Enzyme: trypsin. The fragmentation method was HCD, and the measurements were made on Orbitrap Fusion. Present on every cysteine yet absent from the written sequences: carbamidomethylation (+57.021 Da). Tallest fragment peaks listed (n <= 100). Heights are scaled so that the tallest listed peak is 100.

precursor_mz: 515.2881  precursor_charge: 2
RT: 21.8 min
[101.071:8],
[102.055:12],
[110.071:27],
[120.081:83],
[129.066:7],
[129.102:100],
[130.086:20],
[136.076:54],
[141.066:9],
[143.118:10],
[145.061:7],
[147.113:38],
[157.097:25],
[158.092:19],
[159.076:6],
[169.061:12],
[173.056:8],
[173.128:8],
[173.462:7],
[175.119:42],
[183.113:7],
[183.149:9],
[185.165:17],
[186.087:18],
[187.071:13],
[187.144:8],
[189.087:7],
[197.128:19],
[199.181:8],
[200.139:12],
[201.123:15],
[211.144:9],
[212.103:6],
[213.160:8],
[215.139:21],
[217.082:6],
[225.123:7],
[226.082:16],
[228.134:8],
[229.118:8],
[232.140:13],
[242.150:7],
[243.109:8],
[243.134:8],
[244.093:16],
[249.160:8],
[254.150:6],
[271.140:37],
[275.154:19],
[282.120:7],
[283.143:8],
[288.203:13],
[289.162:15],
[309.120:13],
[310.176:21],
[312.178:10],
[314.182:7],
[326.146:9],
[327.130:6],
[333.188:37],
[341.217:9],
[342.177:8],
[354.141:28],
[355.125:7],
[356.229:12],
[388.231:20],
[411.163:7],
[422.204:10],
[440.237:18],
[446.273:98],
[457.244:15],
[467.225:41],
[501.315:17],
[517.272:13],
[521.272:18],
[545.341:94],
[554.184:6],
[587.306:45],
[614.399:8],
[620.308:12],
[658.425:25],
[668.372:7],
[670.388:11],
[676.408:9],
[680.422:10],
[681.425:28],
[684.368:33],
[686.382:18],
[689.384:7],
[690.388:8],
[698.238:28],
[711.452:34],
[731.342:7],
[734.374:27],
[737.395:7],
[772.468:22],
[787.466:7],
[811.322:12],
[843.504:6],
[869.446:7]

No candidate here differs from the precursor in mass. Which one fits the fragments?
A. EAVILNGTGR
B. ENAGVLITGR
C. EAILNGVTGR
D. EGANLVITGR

D
b and y ion matches: 3 for A, 6 for B, 3 for C and 9 for D.

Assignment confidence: 0.99
Explained peaks: {"a1": 102.06, "y1-NH3": 158.09, "a2": 159.08, "b2-H2O": 169.06, "y1": 175.12, "b2": 187.07, "y2": 232.14, "internal GAN": 243.11, "y3": 333.19, "b4-H2O": 354.14, "b4-NH3": 355.13, "y4": 446.27, "b5-H2O": 467.23, "y5": 545.34, "y6": 658.43, "y7": 772.47, "y8": 843.50}